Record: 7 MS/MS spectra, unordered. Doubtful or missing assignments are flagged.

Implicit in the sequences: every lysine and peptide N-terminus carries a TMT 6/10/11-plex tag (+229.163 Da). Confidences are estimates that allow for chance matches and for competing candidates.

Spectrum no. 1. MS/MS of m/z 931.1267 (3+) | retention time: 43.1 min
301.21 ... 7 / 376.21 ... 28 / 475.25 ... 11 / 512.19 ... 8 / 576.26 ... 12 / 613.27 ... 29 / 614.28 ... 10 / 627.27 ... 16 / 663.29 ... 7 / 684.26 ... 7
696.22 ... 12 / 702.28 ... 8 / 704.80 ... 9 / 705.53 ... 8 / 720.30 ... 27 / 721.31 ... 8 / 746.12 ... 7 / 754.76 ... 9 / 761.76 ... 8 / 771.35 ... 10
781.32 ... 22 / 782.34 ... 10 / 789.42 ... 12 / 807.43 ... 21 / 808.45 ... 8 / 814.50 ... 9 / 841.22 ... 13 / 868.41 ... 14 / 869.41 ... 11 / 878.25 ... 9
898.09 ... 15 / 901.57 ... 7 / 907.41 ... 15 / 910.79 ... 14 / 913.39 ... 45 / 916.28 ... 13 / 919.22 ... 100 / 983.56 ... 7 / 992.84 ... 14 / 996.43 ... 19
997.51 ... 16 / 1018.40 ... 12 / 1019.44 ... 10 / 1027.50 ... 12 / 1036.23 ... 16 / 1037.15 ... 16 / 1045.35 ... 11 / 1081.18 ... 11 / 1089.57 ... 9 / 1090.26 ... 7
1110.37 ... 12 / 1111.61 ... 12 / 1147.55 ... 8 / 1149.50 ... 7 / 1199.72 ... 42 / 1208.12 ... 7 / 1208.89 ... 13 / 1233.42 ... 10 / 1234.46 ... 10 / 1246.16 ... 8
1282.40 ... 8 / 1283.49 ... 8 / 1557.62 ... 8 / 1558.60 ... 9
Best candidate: APNTPASGANGDGSMSQTQ(-17.03)SGSTVK
How sure: tentative
Competing matches: APNTPASGANGDGSMSQ(-17.03)TQSGSTVK, speculative; APNTPASGAN(-17.03)GDGSMSQTQSGSTVK, speculative
These differ only in where the modification sits.
Peak labels, taking the likeliest candidate:
301.21 ... 7 b1 / 376.21 ... 28 y1 / 475.25 ... 11 y2 / 512.19 ... 8 b3 / 576.26 ... 12 y3 / 613.27 ... 29 b4 / 614.28 ... 10 b4 M+1 / 627.27 ... 16 unassigned / 663.29 ... 7 y4 / 684.26 ... 7 unassigned
696.22 ... 12 unassigned / 702.28 ... 8 y5-H2O / 704.80 ... 9 b14-H2O++ / 705.53 ... 8 unassigned / 720.30 ... 27 y5 / 721.31 ... 8 y5 M+1 / 746.12 ... 7 unassigned / 754.76 ... 9 unassigned / 761.76 ... 8 unassigned / 771.35 ... 10 unassigned
781.32 ... 22 b6 / 782.34 ... 10 b6 M+1 / 789.42 ... 12 y6-H2O / 807.43 ... 21 y6 / 808.45 ... 8 y6 M+1 / 814.50 ... 9 unassigned / 841.22 ... 13 y15++ / 868.41 ... 14 b7 / 869.41 ... 11 unassigned / 878.25 ... 9 unassigned
898.09 ... 15 unassigned / 901.57 ... 7 unassigned / 907.41 ... 15 b8-H2O / 910.79 ... 14 unassigned / 913.39 ... 45 unassigned / 916.28 ... 13 unassigned / 919.22 ... 100 unassigned / 983.56 ... 7 unassigned / 992.84 ... 14 b19++ / 996.43 ... 19 b9
997.51 ... 16 unassigned / 1018.40 ... 12 unassigned / 1019.44 ... 10 y8 / 1027.50 ... 12 b20-H2O++ / 1036.23 ... 16 b20++ / 1037.15 ... 16 unassigned / 1045.35 ... 11 unassigned / 1081.18 ... 11 unassigned / 1089.57 ... 9 unassigned / 1090.26 ... 7 y21++
1110.37 ... 12 b10 / 1111.61 ... 12 unassigned / 1147.55 ... 8 y9 / 1149.50 ... 7 b11-H2O / 1199.72 ... 42 b24-H2O++ / 1208.12 ... 7 unassigned / 1208.89 ... 13 unassigned / 1233.42 ... 10 unassigned / 1234.46 ... 10 y10 / 1246.16 ... 8 y24++
1282.40 ... 8 b12 / 1283.49 ... 8 b12 M+1 / 1557.62 ... 8 b15 / 1558.60 ... 9 b15 M+1

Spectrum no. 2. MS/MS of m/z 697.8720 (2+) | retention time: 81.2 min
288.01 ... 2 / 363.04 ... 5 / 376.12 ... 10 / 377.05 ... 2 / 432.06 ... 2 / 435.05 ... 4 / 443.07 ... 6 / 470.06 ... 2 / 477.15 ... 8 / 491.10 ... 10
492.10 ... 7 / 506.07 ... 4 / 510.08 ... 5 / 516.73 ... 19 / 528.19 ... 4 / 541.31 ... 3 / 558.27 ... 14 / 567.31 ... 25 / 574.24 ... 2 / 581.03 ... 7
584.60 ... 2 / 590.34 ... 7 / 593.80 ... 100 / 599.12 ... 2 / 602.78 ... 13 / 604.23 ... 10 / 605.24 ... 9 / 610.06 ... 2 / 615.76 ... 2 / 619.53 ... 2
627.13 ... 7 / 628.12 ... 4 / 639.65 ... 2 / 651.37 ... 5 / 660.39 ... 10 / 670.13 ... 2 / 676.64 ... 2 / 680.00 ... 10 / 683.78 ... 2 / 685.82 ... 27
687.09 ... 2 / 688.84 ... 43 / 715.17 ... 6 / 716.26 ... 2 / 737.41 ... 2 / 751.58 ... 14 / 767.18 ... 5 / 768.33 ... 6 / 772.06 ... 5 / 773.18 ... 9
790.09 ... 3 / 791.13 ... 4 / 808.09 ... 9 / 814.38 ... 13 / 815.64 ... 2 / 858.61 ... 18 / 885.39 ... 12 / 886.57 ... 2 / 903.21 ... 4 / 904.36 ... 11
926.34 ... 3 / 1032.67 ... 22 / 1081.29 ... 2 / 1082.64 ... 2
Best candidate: TTPSVVAFTADG
How sure: good
Competing matches: none
Peak labels:
288.01 ... 2 unassigned / 363.04 ... 5 y4 / 376.12 ... 10 unassigned / 377.05 ... 2 unassigned / 432.06 ... 2 b2 / 435.05 ... 4 unassigned / 443.07 ... 6 unassigned / 470.06 ... 2 unassigned / 477.15 ... 8 unassigned / 491.10 ... 10 unassigned
492.10 ... 7 unassigned / 506.07 ... 4 unassigned / 510.08 ... 5 y5 / 516.73 ... 19 unassigned / 528.19 ... 4 unassigned / 541.31 ... 3 unassigned / 558.27 ... 14 unassigned / 567.31 ... 25 unassigned / 574.24 ... 2 unassigned / 581.03 ... 7 y6
584.60 ... 2 unassigned / 590.34 ... 7 unassigned / 593.80 ... 100 unassigned / 599.12 ... 2 unassigned / 602.78 ... 13 unassigned / 604.23 ... 10 unassigned / 605.24 ... 9 unassigned / 610.06 ... 2 unassigned / 615.76 ... 2 unassigned / 619.53 ... 2 unassigned
627.13 ... 7 unassigned / 628.12 ... 4 unassigned / 639.65 ... 2 unassigned / 651.37 ... 5 unassigned / 660.39 ... 10 unassigned / 670.13 ... 2 unassigned / 676.64 ... 2 unassigned / 680.00 ... 10 y7 / 683.78 ... 2 unassigned / 685.82 ... 27 unassigned
687.09 ... 2 unassigned / 688.84 ... 43 parent-H2O++ / 715.17 ... 6 b5 / 716.26 ... 2 b5 M+1 / 737.41 ... 2 unassigned / 751.58 ... 14 unassigned / 767.18 ... 5 unassigned / 768.33 ... 6 unassigned / 772.06 ... 5 unassigned / 773.18 ... 9 unassigned
790.09 ... 3 unassigned / 791.13 ... 4 unassigned / 808.09 ... 9 unassigned / 814.38 ... 13 b6 / 815.64 ... 2 unassigned / 858.61 ... 18 unassigned / 885.39 ... 12 b7 / 886.57 ... 2 b7 M+1 / 903.21 ... 4 unassigned / 904.36 ... 11 unassigned
926.34 ... 3 unassigned / 1032.67 ... 22 b8 / 1081.29 ... 2 unassigned / 1082.64 ... 2 unassigned

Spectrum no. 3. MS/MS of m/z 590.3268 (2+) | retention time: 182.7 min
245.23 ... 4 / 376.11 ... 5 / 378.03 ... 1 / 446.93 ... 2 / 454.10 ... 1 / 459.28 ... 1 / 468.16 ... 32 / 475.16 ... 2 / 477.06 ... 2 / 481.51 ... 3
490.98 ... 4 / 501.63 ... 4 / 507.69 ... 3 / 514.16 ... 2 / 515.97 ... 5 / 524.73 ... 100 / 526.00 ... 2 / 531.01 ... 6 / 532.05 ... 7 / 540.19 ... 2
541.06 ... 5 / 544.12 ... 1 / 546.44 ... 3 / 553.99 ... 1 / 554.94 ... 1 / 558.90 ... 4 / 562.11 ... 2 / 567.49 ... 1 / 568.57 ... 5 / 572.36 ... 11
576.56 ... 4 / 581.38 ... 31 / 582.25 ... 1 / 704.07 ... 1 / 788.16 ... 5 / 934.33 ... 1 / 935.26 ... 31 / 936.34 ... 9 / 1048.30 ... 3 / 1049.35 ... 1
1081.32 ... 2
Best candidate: DINTDFLL
How sure: firm
Competing matches: none
Peak labels:
245.23 ... 4 y2 / 376.11 ... 5 unassigned / 378.03 ... 1 unassigned / 446.93 ... 2 unassigned / 454.10 ... 1 unassigned / 459.28 ... 1 unassigned / 468.16 ... 32 unassigned / 475.16 ... 2 unassigned / 477.06 ... 2 unassigned / 481.51 ... 3 unassigned
490.98 ... 4 unassigned / 501.63 ... 4 unassigned / 507.69 ... 3 unassigned / 514.16 ... 2 unassigned / 515.97 ... 5 unassigned / 524.73 ... 100 unassigned / 526.00 ... 2 unassigned / 531.01 ... 6 unassigned / 532.05 ... 7 unassigned / 540.19 ... 2 unassigned
541.06 ... 5 unassigned / 544.12 ... 1 unassigned / 546.44 ... 3 unassigned / 553.99 ... 1 unassigned / 554.94 ... 1 unassigned / 558.90 ... 4 unassigned / 562.11 ... 2 unassigned / 567.49 ... 1 unassigned / 568.57 ... 5 unassigned / 572.36 ... 11 b3
576.56 ... 4 unassigned / 581.38 ... 31 parent-H2O++ / 582.25 ... 1 unassigned / 704.07 ... 1 unassigned / 788.16 ... 5 b5 / 934.33 ... 1 unassigned / 935.26 ... 31 b6 / 936.34 ... 9 b6 M+1 / 1048.30 ... 3 b7 / 1049.35 ... 1 b7 M+1
1081.32 ... 2 unassigned

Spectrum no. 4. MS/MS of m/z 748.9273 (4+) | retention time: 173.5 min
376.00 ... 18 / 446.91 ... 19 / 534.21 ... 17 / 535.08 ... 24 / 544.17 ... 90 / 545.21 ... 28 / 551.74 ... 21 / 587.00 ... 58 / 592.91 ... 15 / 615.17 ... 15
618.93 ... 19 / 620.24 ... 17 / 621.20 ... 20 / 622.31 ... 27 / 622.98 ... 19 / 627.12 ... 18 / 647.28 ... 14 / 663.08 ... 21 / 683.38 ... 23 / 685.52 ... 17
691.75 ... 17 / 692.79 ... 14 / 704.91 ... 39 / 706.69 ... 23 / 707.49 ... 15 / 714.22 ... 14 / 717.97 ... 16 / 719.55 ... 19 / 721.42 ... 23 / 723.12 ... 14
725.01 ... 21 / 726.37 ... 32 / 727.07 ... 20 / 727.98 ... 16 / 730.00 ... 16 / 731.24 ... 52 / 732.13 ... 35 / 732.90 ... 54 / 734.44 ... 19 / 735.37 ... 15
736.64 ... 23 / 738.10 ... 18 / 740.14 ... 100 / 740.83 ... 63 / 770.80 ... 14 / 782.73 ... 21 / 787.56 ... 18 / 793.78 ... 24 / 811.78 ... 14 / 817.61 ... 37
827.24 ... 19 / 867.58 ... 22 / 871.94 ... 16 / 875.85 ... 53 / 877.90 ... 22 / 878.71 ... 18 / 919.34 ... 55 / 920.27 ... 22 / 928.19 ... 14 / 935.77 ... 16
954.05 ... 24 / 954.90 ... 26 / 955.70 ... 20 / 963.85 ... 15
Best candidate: LADPSAFVAAAPVAAATTAAPAAAAAPAK
How sure: tentative
Competing matches: none
Peak labels:
376.00 ... 18 unassigned / 446.91 ... 19 unassigned / 534.21 ... 17 unassigned / 535.08 ... 24 unassigned / 544.17 ... 90 y3 / 545.21 ... 28 y3 M+1 / 551.74 ... 21 unassigned / 587.00 ... 58 unassigned / 592.91 ... 15 unassigned / 615.17 ... 15 unassigned
618.93 ... 19 unassigned / 620.24 ... 17 unassigned / 621.20 ... 20 unassigned / 622.31 ... 27 unassigned / 622.98 ... 19 unassigned / 627.12 ... 18 unassigned / 647.28 ... 14 unassigned / 663.08 ... 21 unassigned / 683.38 ... 23 unassigned / 685.52 ... 17 unassigned
691.75 ... 17 unassigned / 692.79 ... 14 unassigned / 704.91 ... 39 unassigned / 706.69 ... 23 y14++ / 707.49 ... 15 unassigned / 714.22 ... 14 unassigned / 717.97 ... 16 unassigned / 719.55 ... 19 unassigned / 721.42 ... 23 unassigned / 723.12 ... 14 unassigned
725.01 ... 21 unassigned / 726.37 ... 32 unassigned / 727.07 ... 20 unassigned / 727.98 ... 16 unassigned / 730.00 ... 16 unassigned / 731.24 ... 52 unassigned / 732.13 ... 35 unassigned / 732.90 ... 54 unassigned / 734.44 ... 19 unassigned / 735.37 ... 15 unassigned
736.64 ... 23 unassigned / 738.10 ... 18 unassigned / 740.14 ... 100 unassigned / 740.83 ... 63 unassigned / 770.80 ... 14 unassigned / 782.73 ... 21 unassigned / 787.56 ... 18 unassigned / 793.78 ... 24 unassigned / 811.78 ... 14 unassigned / 817.61 ... 37 unassigned
827.24 ... 19 y17++ or b16++ / 867.58 ... 22 unassigned / 871.94 ... 16 unassigned / 875.85 ... 53 y18++ / 877.90 ... 22 unassigned / 878.71 ... 18 unassigned / 919.34 ... 55 b18-H2O++ / 920.27 ... 22 unassigned / 928.19 ... 14 b18++ / 935.77 ... 16 unassigned
954.05 ... 24 unassigned / 954.90 ... 26 unassigned / 955.70 ... 20 unassigned / 963.85 ... 15 b19++

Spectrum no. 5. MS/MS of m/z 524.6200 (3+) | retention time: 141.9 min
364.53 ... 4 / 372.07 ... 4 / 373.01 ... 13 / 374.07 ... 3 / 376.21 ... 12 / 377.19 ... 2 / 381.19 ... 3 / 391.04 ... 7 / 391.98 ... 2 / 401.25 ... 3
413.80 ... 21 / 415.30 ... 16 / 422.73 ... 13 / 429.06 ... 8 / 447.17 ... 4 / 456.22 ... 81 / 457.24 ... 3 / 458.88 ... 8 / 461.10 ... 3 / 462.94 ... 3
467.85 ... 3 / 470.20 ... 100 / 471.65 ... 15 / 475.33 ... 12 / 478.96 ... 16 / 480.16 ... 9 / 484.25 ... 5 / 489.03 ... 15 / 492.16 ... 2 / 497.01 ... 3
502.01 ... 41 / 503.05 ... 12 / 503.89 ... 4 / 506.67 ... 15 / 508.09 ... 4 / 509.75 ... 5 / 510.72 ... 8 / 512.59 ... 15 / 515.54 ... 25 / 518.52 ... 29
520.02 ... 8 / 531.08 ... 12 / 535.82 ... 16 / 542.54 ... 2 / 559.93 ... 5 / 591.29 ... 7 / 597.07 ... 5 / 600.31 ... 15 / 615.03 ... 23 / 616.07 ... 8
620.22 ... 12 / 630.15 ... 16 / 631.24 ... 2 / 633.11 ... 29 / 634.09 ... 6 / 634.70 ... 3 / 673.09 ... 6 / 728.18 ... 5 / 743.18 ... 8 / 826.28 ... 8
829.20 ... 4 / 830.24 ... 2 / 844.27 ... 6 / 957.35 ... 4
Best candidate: not identified

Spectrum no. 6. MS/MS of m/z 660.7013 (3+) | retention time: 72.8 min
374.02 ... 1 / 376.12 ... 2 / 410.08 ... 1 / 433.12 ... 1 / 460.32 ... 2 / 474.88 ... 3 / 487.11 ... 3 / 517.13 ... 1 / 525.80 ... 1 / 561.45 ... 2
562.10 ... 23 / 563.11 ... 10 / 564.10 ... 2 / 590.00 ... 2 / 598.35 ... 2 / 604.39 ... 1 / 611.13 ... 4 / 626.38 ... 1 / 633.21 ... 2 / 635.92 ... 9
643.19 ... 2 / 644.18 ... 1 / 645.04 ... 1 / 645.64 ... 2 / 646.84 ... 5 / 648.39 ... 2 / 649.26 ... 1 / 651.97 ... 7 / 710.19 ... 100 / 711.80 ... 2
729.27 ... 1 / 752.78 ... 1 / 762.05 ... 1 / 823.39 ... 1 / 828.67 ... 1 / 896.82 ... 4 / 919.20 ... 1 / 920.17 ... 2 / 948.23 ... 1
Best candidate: TFNQVEIKPEM(+15.99)IG
How sure: tentative
Competing matches: none
Peak labels:
374.02 ... 1 unassigned / 376.12 ... 2 unassigned / 410.08 ... 1 unassigned / 433.12 ... 1 unassigned / 460.32 ... 2 unassigned / 474.88 ... 3 b6++ / 487.11 ... 3 unassigned / 517.13 ... 1 unassigned / 525.80 ... 1 unassigned / 561.45 ... 2 unassigned
562.10 ... 23 y5 / 563.11 ... 10 y5 M+1 / 564.10 ... 2 unassigned / 590.00 ... 2 unassigned / 598.35 ... 2 unassigned / 604.39 ... 1 unassigned / 611.13 ... 4 unassigned / 626.38 ... 1 unassigned / 633.21 ... 2 unassigned / 635.92 ... 9 unassigned
643.19 ... 2 unassigned / 644.18 ... 1 unassigned / 645.04 ... 1 unassigned / 645.64 ... 2 unassigned / 646.84 ... 5 unassigned / 648.39 ... 2 unassigned / 649.26 ... 1 unassigned / 651.97 ... 7 unassigned / 710.19 ... 100 b8++ / 711.80 ... 2 unassigned
729.27 ... 1 unassigned / 752.78 ... 1 unassigned / 762.05 ... 1 unassigned / 823.39 ... 1 unassigned / 828.67 ... 1 unassigned / 896.82 ... 4 b11++ / 919.20 ... 1 unassigned / 920.17 ... 2 unassigned / 948.23 ... 1 unassigned

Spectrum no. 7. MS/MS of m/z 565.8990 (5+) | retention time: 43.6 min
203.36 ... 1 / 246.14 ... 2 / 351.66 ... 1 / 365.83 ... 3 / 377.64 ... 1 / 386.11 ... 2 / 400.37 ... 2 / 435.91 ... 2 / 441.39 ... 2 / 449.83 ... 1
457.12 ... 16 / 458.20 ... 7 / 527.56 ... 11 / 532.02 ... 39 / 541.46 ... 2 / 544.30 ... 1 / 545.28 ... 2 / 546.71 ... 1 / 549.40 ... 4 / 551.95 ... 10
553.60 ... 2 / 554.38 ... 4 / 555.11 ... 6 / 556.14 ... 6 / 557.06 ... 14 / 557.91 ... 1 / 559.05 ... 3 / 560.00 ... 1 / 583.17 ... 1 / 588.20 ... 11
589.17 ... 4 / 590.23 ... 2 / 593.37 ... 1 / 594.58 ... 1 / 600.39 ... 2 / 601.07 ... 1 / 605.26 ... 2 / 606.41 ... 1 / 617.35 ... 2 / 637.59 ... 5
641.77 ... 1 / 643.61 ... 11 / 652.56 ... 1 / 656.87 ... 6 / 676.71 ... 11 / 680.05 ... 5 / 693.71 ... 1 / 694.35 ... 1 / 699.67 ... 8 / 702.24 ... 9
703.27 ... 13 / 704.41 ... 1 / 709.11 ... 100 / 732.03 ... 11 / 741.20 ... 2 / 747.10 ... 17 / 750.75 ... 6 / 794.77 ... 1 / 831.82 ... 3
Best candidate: GVAMNPVEHPFGGGNHQHIGKPS
How sure: firm
Competing matches: none
Peak labels:
203.36 ... 1 unassigned / 246.14 ... 2 unassigned / 351.66 ... 1 unassigned / 365.83 ... 3 y5++ / 377.64 ... 1 unassigned / 386.11 ... 2 b2 / 400.37 ... 2 unassigned / 435.91 ... 2 unassigned / 441.39 ... 2 unassigned / 449.83 ... 1 unassigned
457.12 ... 16 b3 / 458.20 ... 7 unassigned / 527.56 ... 11 unassigned / 532.02 ... 39 unassigned / 541.46 ... 2 unassigned / 544.30 ... 1 unassigned / 545.28 ... 2 unassigned / 546.71 ... 1 unassigned / 549.40 ... 4 unassigned / 551.95 ... 10 unassigned
553.60 ... 2 unassigned / 554.38 ... 4 unassigned / 555.11 ... 6 unassigned / 556.14 ... 6 unassigned / 557.06 ... 14 unassigned / 557.91 ... 1 unassigned / 559.05 ... 3 unassigned / 560.00 ... 1 unassigned / 583.17 ... 1 unassigned / 588.20 ... 11 b4
589.17 ... 4 b4 M+1 / 590.23 ... 2 unassigned / 593.37 ... 1 unassigned / 594.58 ... 1 unassigned / 600.39 ... 2 unassigned / 601.07 ... 1 unassigned / 605.26 ... 2 unassigned / 606.41 ... 1 unassigned / 617.35 ... 2 unassigned / 637.59 ... 5 unassigned
641.77 ... 1 unassigned / 643.61 ... 11 y16+++ / 652.56 ... 1 unassigned / 656.87 ... 6 unassigned / 676.71 ... 11 unassigned / 680.05 ... 5 unassigned / 693.71 ... 1 unassigned / 694.35 ... 1 unassigned / 699.67 ... 8 unassigned / 702.24 ... 9 b5
703.27 ... 13 unassigned / 704.41 ... 1 unassigned / 709.11 ... 100 y12++ / 732.03 ... 11 unassigned / 741.20 ... 2 unassigned / 747.10 ... 17 unassigned / 750.75 ... 6 unassigned / 794.77 ... 1 unassigned / 831.82 ... 3 unassigned

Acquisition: organism=Homo sapiens. Recorded for this sample: strain: WM3918; material: melanoma cells; genotype: CRKL overexpression; extract: anti-V5 immunoprecipitation; multiplexed groups: V5-tagged CRKL bait (6 replicates) and untagged CRKL control (5 replicates). Enzyme: trypsin. The fragmentation method was CID, and the measurements were made on Orbitrap Fusion Lumos. Low-resolution MS/MS; allow 0.5 m/z on fragment masses.